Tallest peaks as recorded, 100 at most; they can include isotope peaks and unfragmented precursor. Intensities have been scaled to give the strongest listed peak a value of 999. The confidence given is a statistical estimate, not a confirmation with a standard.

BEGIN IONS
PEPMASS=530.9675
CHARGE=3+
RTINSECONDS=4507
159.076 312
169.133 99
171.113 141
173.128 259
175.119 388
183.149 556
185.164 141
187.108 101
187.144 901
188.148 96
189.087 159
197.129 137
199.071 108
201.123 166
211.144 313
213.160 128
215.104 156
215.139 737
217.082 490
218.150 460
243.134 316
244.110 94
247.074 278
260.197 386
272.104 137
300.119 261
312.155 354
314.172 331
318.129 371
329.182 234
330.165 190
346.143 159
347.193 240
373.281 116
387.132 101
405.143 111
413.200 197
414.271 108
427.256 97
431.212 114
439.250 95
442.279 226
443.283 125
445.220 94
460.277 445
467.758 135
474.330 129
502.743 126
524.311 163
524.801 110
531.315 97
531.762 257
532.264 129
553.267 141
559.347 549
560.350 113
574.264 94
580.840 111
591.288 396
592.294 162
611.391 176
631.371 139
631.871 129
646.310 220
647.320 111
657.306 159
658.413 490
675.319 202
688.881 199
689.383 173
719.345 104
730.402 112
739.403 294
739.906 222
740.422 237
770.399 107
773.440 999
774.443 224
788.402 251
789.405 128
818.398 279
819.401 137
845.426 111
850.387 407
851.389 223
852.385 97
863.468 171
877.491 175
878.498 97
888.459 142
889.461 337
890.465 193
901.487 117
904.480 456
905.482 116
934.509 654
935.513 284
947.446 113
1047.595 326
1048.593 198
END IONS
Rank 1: ITDTLLGHEHTLLK, probability 0.99
Modified residues: none
Molecular formula: C71H119N19O22
Theoretical neutral mass: 1589.8777 Da
Source protein: Tellurite resistance protein (SPO2986, Q5LP64)
Protein positions: 145-158
Residues the ladder does not order: L13-K14
Annotated peaks:
mz,ion
187.144,y3 2+
197.129,b2-H2O
215.139,b2
260.197,y2
300.119,int(TDT-H2O)
312.155,b3-H2O
318.129,int(TDT)
330.165,b3
373.281,y3
413.200,b4-H2O
431.212,b4
439.250,y7 2+
467.758,y8 2+
474.330,y4
580.840,y10 2+
611.391,y5
631.371,y11 2+
631.871,y11 2+ isotope
688.881,y12 2+
689.383,y12 2+ isotope
730.402,y13-H2O 2+
739.403,y13 2+
739.906,y13 2+ isotope
740.422,y6
877.491,y7
878.498,y7 isotope
934.509,y8
935.513,y8 isotope
1047.595,y9
1048.593,y9 isotope
Looks chimeric with: GTMDVVLEAK, charge 2, m/z 531.78; its peaks: b2 159.076, y2 218.150, y3 347.193, b4 405.143, y4 460.277, y5 559.347, y6 658.413, y7 773.440, y8 904.480

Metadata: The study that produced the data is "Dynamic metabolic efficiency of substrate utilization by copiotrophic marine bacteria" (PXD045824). Species in the dataset: Alteromonas macleodii and Ruegeria pomeroyi DSS-3. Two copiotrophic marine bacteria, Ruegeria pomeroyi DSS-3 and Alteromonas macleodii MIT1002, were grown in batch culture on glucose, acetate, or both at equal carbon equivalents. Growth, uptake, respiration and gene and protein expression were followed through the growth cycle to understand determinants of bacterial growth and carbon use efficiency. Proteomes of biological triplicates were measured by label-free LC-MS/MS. The sample: strain: DSS-3; material: cells; medium: acetate. Proteins were proteolysed with trypsin. Acquisition was done on Orbitrap Fusion.